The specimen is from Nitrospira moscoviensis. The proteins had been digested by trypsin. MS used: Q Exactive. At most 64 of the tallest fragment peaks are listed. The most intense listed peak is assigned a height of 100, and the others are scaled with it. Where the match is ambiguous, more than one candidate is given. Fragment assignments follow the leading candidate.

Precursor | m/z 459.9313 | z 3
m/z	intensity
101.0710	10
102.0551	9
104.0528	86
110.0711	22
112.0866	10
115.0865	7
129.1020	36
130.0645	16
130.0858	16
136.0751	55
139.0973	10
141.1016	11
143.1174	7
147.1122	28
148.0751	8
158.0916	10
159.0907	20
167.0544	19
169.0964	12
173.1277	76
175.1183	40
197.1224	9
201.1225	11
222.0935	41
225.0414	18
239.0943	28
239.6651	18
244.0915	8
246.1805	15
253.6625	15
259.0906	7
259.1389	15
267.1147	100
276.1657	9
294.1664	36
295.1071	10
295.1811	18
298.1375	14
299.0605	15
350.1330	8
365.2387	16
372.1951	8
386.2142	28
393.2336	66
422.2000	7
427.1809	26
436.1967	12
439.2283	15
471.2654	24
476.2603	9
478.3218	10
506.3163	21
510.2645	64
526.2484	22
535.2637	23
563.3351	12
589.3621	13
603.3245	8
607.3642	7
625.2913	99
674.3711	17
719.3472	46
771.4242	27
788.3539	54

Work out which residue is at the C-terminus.
K (lysine).

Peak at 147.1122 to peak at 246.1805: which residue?
Delta = 99.0683; match: valine (V) (residue mass 99.0684).

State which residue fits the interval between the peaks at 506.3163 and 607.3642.
The two peaks differ by 101.0479; this matches threonine (T), residue mass 101.0477.

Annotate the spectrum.
147.1122 [y1 +K], 246.1805 [y2 +V], 173.1277 [y3(2+) +V], 674.3711 [y6 +AEE], 771.4242 [y7 +P], 386.2142 [y7(2+)], 294.1664 [b2 +RH], 393.2336 [b3 +V], 197.1224 [b3(2+)], 506.3163 [b4 +L], 253.6625 [b4(2+)], 607.3642 [b5 +T], 129.1020 [y1-18], 130.0858 [y1-17], 295.1811 [b5-18(2+)], 365.2387 [a3], 478.3218 [a4], 298.1375 [int(PAE)], 427.1809 [int(PAEE)], 526.2484 [int(PAEEV)], 102.0551 [immonium E], 110.0711 [immonium H], 112.0866 [immonium R-17]

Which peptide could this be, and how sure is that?
RHVLTPAEEVVK (0.99)
Likely also present: MYDAYTR, charge 2, m/z 460.20; its peaks: 175.1183 [y1], 276.1657 [y2], 295.1071 [b2], 439.2283 [y3], 510.2645 [y4], 625.2913 [y5], 788.3539 [y6]